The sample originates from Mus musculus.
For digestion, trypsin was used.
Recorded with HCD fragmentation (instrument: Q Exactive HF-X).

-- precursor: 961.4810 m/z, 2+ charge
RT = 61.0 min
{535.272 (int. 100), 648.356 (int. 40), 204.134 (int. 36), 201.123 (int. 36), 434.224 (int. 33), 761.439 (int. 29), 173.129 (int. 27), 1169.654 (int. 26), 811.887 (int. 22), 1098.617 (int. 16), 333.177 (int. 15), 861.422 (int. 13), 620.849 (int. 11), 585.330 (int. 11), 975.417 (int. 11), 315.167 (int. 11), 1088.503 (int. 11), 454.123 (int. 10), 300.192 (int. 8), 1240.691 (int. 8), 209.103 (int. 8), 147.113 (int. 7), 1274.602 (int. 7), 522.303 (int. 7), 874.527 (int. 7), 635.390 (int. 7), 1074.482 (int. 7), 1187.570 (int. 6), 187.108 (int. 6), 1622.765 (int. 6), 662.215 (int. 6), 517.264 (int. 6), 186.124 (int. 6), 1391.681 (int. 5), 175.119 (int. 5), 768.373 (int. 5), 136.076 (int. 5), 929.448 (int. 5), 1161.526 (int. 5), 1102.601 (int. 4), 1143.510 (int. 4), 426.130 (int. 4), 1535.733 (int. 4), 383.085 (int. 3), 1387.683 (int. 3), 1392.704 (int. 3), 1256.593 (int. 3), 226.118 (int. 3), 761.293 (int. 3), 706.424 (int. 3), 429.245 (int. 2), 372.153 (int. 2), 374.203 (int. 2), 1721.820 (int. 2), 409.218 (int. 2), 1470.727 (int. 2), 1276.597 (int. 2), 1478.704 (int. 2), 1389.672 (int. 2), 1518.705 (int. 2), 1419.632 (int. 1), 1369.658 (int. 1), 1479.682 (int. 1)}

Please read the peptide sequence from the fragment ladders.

The 2+ precursor at m/z 961.4810 corresponds to a neutral mass of 1920.947 Da.

We read the y series from the C-terminus, starting from water plus a proton (19.018):
y1 147.113: +128.095 = K
y2 204.134: +57.021 = G
y3 333.177: +129.043 = E
y4 434.224: +101.047 = T
y5 535.272: +101.048 = T
y6 648.356: +113.084 = L/I
y7 761.439: +113.083 = L/I
y8 874.527: +113.088 = L/I
y10 1098.617: +224.090 = a gap that may be H + S (this step gives no order)
y11 1169.654: +71.037 = A
y12 1240.691: +71.037 = A
y13 1391.681: +150.990 = C(+47.98)
y14 1478.704: +87.023 = S
y15 1535.733: +57.029 = G
y16 1622.765: +87.032 = S
Intact peptide (MH+) less the final y ion: 299.19 = a gap, not read here

b ions in order from the N-terminus, measured from a proton (1.007):
b2 201.123: +200.116 = a gap that may be L/I + S, or T + V (this step gives no order)
b3 300.192: +99.069 = V
b? 1161.526: +861.334 = a gap, not read here
b? 1274.602: +113.076 = L/I
b? 1387.683: +113.081 = L/I

The steps fix [200.116]VSGSC[Trioxidation]AA[224.090]LLLTTEGK, where a mass stands for residues that they leave open. Mass does not tell L from I, so L stands for either.

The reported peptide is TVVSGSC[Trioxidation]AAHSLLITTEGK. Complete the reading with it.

TV weighs 200.116, for the gap of 200.116.
HS weighs 224.091, for the gap of 224.090.
Peptide mass: 1920.946 Da (calculated).

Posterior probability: 0.90
Fragment ions:
y1 +K: 147.113
y2 +G: 204.134
y3 +E: 333.177
y4 +T: 434.224
y5 +T: 535.272
y6 +I: 648.356
y7 +L: 761.439
y8 +L: 874.527
y10 +HS: 1098.617
y11 +A: 1169.654
y11(2+): 585.330
y12 +A: 1240.691
y12(2+): 620.849
y13 +C[Trioxidation]: 1391.681
y14 +S: 1478.704
y15 +G: 1535.733
y15(2+): 768.373
y16 +S: 1622.765
y16(2+): 811.887
y17(2+) +V: 861.422
b2 +TV: 201.123
b3 +V: 300.192
b12: 1161.526
b13 +L: 1274.602
b14 +I: 1387.683
y2-H2O: 186.124
y2-NH3: 187.108
y3-H2O: 315.167
y5-H2O: 517.264
y15-NH3: 1518.705
b12-H2O: 1143.510
b13-H2O: 1256.593
b15-H2O: 1470.727
a2: 173.129
AH internal: 209.103
SGSC[Trioxidation] internal: 383.085
AHSL internal: 409.218